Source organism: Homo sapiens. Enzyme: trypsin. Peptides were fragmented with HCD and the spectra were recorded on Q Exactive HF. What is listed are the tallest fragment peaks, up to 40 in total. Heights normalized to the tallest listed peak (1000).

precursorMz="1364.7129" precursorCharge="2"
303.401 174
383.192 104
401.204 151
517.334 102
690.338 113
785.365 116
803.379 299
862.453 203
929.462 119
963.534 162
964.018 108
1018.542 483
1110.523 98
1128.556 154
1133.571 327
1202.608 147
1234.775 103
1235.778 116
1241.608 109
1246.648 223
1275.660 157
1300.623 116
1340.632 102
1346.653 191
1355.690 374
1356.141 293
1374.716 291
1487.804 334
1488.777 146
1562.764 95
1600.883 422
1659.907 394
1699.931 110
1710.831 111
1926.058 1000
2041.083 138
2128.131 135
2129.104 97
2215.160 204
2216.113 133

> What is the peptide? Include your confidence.
LAESLSSDPEVLLQIDGVTEDKLEK (0.99)

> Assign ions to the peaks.
  517.334 y4
  862.453 y7
  1018.542 y9
  1133.571 y10
  1246.648 y11
  1374.716 y12
  1487.804 y13
  1600.883 y14
  1699.931 y15
  1926.058 y17
  963.534 y17++
  2041.083 y18
  2128.131 y19
  2215.160 y20
  401.204 b4
  803.379 b8
  1128.556 b11
  1241.608 b12
  383.192 b4-H2O
  785.365 b8-H2O
  1110.523 b11-H2O
  1355.690 p-H2O++

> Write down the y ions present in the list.
y4, y7, y9, y10, y11, y12, y13, y14, y15, y17, y18, y19 and y20.

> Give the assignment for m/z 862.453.
For m/z 862.453, the assignment is y7: the last 7 residues (TEDKLEK), charge 1+.

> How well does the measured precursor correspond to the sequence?
By calculation the m/z is 1364.7106, which means an error of +1.7 ppm.

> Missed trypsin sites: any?
It contains 1, located after K22.